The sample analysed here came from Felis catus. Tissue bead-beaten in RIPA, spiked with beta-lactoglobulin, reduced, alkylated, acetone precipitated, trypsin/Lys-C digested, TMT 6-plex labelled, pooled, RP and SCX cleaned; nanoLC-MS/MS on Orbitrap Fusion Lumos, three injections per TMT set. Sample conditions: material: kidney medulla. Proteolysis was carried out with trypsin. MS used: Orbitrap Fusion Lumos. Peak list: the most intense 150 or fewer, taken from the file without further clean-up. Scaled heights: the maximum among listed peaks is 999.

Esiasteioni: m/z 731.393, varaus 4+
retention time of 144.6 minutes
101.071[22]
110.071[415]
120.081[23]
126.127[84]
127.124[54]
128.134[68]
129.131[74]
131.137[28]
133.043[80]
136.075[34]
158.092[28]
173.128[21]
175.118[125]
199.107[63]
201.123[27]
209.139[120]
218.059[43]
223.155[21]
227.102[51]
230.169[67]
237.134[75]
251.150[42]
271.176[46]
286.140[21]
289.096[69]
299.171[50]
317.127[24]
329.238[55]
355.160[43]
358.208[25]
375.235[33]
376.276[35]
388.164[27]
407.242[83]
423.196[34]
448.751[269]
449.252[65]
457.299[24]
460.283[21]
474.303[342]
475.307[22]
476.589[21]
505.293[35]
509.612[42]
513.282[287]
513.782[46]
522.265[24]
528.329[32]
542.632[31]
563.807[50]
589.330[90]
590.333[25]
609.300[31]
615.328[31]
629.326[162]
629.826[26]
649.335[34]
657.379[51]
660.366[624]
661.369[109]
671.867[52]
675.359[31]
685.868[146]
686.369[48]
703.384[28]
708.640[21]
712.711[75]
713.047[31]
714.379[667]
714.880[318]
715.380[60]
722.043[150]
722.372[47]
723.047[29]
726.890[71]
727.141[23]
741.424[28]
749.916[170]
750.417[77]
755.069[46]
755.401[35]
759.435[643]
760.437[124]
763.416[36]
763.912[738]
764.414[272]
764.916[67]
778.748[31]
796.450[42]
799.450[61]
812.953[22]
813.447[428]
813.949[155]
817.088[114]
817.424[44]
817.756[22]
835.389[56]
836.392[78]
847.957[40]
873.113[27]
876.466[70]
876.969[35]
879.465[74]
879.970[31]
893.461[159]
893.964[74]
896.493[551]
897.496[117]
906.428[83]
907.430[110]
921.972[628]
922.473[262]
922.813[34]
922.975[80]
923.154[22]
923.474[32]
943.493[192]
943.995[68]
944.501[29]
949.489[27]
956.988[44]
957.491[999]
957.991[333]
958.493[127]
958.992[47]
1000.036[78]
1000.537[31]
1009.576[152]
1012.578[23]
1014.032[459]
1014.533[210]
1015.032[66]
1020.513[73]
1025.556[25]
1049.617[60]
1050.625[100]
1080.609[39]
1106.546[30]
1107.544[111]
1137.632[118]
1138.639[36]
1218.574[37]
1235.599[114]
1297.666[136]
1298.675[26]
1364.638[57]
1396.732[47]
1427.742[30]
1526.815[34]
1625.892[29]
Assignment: (tmt)-VQAERPDTMLGVVC(cam)GALHVADVSLR (99%)
Elemental formula: C122[13C]4H213N36[15N]O38S2
Calculated mass: 2921.5418 Da
Matched intensity: 83%
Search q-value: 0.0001
From protein: Acetyl-CoA carboxylase 1 (ACACA, A0ABI8ACI9)
Location: 660-684
Precursor neutral mass: 2921.543 Da
Identified fragments: 175.118 -> y1 | 375.235 -> y3 | 474.303 -> y4 | 589.330 -> y5 | 660.366 -> y6 | 759.435 -> y7 | 896.493 -> y8 | 448.751 -> y8(2+) | 1009.576 -> y9 | 505.293 -> y9(2+) | 1080.609 -> y10 | 1137.632 -> y11 | 1297.666 -> y12 | 649.335 -> y12(2+) | 1396.732 -> y13 | 329.238 -> b1 | 457.299 -> b2 | 528.329 -> b3 | 657.379 -> b4 | 407.242 -> b5(2+) | 1025.556 -> b7 | 513.282 -> b7(2+) | 563.807 -> b8(2+) | 629.326 -> b9(2+) | 685.868 -> b10(2+) | 1427.742 -> b11 | 714.379 -> b11(2+) | 1526.815 -> b12 | 763.912 -> b12(2+) | 1625.892 -> b13 | 813.447 -> b13(2+) | 893.461 -> b14(2+) | 921.972 -> b15(2+) | 957.491 -> b16(2+) | 1014.032 -> b17(2+) | 722.043 -> b18(3+) | 755.069 -> b19(3+) | 778.748 -> b20(3+) | 817.088 -> b21(3+) | 158.092 -> y1-NH3 | 271.176 -> y2-NH3 | 358.208 -> y3-NH3 | 741.424 -> y7-H2O | 879.465 -> y8-NH3 | 796.450 -> b5-NH3 | 726.890 -> precursor-H2O(4+) | 727.141 -> precursor-NH3(4+) | 173.128 -> int(SL-CO) | 201.123 -> int(SL) | 209.139 -> int(HV-CO) | 218.059 -> int(C(cam)G) | 223.155 -> int(LH-CO) | 237.134 -> int(HV) | 251.150 -> int(LH) | 286.140 -> int(VAD) | 289.096 -> int(C(cam)GA) | 317.127 -> int(VC(cam)G) | 388.164 -> int(VC(cam)GA) | 423.196 -> int(HVAD) | 101.071 -> Q immonium | 110.071 -> H immonium | 133.043 -> C(cam) immonium | 230.169 -> tag ion | 126.127 -> tag reporter | 127.124 -> tag reporter | 128.134 -> tag reporter | 129.131 -> tag reporter | 131.137 -> tag reporter | 449.252 -> y8(2+) isotope | 475.307 -> y4 isotope | 513.782 -> b7(2+) isotope | 590.333 -> y5 isotope | 629.826 -> b9(2+) isotope | 661.369 -> y6 isotope | 686.369 -> b10(2+) isotope | 714.880 -> b11(2+) isotope | 715.380 -> b11(2+) 2nd isotope | 722.372 -> b18(3+) isotope | 755.401 -> b19(3+) isotope | 760.437 -> y7 isotope | 764.414 -> b12(2+) isotope | 764.916 -> b12(2+) 2nd isotope | 813.949 -> b13(2+) isotope | 817.424 -> b21(3+) isotope | 817.756 -> b21(3+) 2nd isotope | 893.964 -> b14(2+) isotope | 897.496 -> y8 isotope | 922.473 -> b15(2+) isotope | 922.975 -> b15(2+) 2nd isotope | 923.474 -> b15(2+) 3rd isotope | 957.991 -> b16(2+) isotope | 958.493 -> b16(2+) 2nd isotope | 958.992 -> b16(2+) 3rd isotope | 1014.533 -> b17(2+) isotope | 1015.032 -> b17(2+) 2nd isotope | 1138.639 -> y11 isotope | 1298.675 -> y12 isotope